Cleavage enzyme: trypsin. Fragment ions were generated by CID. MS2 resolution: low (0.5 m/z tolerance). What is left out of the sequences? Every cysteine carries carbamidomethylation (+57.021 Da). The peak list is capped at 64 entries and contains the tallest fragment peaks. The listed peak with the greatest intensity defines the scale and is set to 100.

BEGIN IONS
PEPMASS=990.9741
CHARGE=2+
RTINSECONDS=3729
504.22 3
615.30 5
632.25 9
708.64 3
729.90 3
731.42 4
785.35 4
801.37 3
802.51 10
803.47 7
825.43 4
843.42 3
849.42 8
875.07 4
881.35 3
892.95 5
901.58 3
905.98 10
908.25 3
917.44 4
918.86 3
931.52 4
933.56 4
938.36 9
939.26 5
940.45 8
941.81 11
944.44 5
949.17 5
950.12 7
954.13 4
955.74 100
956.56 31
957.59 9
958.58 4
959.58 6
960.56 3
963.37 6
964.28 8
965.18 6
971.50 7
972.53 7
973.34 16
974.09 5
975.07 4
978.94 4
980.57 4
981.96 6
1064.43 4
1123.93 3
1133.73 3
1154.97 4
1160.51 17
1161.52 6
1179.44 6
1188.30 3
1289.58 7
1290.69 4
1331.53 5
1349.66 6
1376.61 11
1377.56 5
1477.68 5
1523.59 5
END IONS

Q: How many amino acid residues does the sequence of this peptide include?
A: The peptide is 19 residues long.

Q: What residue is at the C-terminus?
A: Lysine (K)

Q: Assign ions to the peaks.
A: {"504.22": "y4", "615.30": "y5-NH3", "632.25": "y5", "731.42": "y6", "785.35": "y7-NH3", "802.51": "y7", "849.42": "y16^2", "905.98": "y17^2", "917.44": "y8", "955.74": "y18^2", "971.50": "y9-NH3", "981.96": "precursor-H2O^2", "1064.43": "b11", "1160.51": "y11", "1179.44": "b12", "1289.58": "y12", "1290.69": "y12 13C", "1331.53": "b14-H2O", "1349.66": "b14", "1376.61": "y13", "1377.56": "y13 13C", "1477.68": "b15", "1523.59": "y14"}

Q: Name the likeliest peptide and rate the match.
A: AVLSSFSEGDADAVQELDK
Probability correct: 99%
Other possibilities: none

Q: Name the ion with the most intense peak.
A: Identity of m/z 955.74: y18^2 - the last 18 residues (VLSSFSEGDADAVQELDK), charge 2+.

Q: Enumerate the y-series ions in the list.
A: y4, y5, y6, y7, y8, y11, y12, y13, y14, y16, y17 and y18.

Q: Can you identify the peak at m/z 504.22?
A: It is y4 at m/z 504.22: the last 4 residues (ELDK), charge 1+.